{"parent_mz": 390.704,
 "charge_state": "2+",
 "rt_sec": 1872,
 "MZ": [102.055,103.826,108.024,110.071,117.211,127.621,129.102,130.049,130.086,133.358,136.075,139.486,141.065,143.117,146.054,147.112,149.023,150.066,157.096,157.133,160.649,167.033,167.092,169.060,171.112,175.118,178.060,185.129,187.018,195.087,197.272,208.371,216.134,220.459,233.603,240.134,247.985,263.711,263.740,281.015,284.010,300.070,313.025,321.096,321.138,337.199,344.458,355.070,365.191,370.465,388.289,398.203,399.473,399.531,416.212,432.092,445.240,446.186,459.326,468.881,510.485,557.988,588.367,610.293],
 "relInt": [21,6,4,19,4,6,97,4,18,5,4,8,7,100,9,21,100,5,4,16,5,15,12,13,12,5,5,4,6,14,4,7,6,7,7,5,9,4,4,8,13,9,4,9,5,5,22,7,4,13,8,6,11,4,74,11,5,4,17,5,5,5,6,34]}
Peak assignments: none
First choice: no peptide assigned

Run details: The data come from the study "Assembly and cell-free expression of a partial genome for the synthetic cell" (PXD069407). A multicistronic plasmid carrying several genes relevant to a synthetic cell, forming a partial minimal genome, was expressed in the recombinant PURE cell-free system. Recorded for this sample: material: cell-free expression reaction (PURE system); time: 16 h at 37 °C; extract: tryptic digest. Digest: trypsin. Mass spectrometer: Q Exactive.